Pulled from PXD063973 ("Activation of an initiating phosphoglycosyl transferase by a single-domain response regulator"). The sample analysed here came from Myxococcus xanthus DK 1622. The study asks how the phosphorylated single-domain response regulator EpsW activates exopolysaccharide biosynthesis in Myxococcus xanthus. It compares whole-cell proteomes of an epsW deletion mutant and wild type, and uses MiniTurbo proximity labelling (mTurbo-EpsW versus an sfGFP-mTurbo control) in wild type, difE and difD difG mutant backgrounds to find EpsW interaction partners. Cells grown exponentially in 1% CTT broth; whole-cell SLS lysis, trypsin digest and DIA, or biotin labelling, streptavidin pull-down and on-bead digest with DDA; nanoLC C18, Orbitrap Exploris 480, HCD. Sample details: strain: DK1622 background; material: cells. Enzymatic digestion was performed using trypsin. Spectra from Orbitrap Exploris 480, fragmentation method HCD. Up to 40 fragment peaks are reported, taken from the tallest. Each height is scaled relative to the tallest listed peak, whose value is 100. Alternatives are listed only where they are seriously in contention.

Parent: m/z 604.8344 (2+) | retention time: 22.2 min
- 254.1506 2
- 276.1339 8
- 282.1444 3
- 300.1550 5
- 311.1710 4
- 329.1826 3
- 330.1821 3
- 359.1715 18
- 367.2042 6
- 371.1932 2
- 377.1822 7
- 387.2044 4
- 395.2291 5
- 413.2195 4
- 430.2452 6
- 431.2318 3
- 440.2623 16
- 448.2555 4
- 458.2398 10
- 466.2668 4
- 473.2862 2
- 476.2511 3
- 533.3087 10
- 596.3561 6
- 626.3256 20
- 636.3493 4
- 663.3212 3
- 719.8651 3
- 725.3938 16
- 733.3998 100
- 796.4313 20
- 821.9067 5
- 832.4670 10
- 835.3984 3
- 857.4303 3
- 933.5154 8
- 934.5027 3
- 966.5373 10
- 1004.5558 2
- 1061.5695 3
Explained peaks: 282.1444 -> b3-H2O, 300.1550 -> b3, 395.2291 -> b4-H2O, 440.2623 -> y4, 466.2668 -> b5-H2O, 626.3256 -> y6, 725.3938 -> y7, 796.4313 -> y8, 966.5373 -> y10
Interpretation: EIGLAVGEPPAR
Est. probability: 0.99
PTMs: none; Chemical formula: C53H89N15O17; Monoisotopic mass: 1207.6561 Da; Mass error: -1.5 ppm; Intensity explained: 29%; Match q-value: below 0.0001; Neutral mass: 1207.654 Da; Stretches of unproven order: E1-I2, G7-E8, P9-R12
Further peaks fit a co-eluting peptide: FGATVPYGVAAR (2+, m/z 604.83): 276.1339 -> b3, 377.1822 -> b4, 473.2862 -> y5, 476.2511 -> b5, 636.3493 -> y6, 733.3998 -> y7, 832.4670 -> y8, 933.5154 -> y9, 1004.5558 -> y10, 1061.5695 -> y11